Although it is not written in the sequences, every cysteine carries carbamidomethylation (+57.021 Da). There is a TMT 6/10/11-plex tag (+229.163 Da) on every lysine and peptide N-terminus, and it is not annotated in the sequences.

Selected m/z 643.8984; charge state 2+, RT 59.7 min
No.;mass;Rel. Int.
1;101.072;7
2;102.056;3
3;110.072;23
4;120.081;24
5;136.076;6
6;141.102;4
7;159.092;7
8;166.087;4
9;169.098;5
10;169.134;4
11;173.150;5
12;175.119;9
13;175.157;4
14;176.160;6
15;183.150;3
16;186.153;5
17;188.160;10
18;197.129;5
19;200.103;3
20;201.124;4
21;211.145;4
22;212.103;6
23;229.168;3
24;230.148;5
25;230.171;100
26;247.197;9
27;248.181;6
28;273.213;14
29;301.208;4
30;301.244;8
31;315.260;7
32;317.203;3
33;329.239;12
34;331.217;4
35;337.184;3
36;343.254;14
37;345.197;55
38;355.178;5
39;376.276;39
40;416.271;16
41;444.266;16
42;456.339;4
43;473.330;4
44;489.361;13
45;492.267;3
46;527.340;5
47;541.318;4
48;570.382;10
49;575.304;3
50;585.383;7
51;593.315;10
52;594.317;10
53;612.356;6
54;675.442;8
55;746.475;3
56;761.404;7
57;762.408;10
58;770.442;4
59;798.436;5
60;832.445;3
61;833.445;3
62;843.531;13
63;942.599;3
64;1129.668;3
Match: DVPAWLK
Match probability: 99%
PTMs: only the fixed ones
Monoisotopic mass: 1285.7800 Da
Precursor error: +1.7 ppm
Intensity explained: 49%
Backbone bonds with an ion: 6 of 6
Neutral mass: 1285.782 Da
Residues the ladder does not order: none
Peak assignments: 159.092 imm(W); 230.171 tag ion; 317.203 a1; 345.197 b1; 355.178 int PAW; 376.276 y1; 416.271 a2; 444.266 b2; 489.361 y2; 541.318 b3; 612.356 b4; 675.442 y3; 746.475 y4; 770.442 a5; 798.436 b5; 843.531 y5; 942.599 y6

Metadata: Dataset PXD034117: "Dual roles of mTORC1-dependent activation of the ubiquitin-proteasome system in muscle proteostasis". Sampled organism(s): Mus musculus. Experimental condition: material: skeletal muscle. Protease: trypsin. Source instrument: Q Exactive HF.